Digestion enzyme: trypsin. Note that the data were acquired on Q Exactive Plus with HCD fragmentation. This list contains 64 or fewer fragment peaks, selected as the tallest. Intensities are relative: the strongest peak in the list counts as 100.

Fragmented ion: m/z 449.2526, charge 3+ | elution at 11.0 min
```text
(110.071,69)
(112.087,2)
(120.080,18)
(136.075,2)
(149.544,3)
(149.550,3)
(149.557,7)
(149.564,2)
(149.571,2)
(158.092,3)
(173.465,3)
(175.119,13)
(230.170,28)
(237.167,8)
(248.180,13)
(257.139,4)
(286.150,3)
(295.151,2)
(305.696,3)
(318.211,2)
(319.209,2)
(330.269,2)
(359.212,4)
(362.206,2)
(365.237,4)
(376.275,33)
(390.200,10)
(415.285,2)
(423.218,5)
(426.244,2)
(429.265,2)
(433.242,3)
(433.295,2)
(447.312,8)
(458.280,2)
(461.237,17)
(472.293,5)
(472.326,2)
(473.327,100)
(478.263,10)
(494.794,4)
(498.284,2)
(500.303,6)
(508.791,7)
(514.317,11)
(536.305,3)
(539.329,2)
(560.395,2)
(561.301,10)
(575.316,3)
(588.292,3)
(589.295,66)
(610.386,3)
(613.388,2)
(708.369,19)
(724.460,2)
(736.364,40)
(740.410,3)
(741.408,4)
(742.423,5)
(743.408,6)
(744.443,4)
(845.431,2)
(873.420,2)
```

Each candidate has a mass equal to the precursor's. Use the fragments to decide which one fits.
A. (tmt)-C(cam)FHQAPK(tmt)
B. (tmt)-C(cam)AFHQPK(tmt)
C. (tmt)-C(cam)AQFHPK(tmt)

Choice C, (tmt)-C(cam)AQFHPK(tmt).

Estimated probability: 0.98
Interpreted peaks:
376.275,y1 +K(tmt)
473.327,y2 +P
237.167,y2²⁺
610.386,y3 +H
305.696,y3²⁺
390.200,b1 +(tmt)-C(cam)
461.237,b2 +A
589.295,b3 +Q
736.364,b4 +F
873.420,b5 +H
362.206,a1
433.242,a2
561.301,a3
708.369,a4
845.431,a5
110.071,immonium H
120.080,immonium F
230.170,whole tag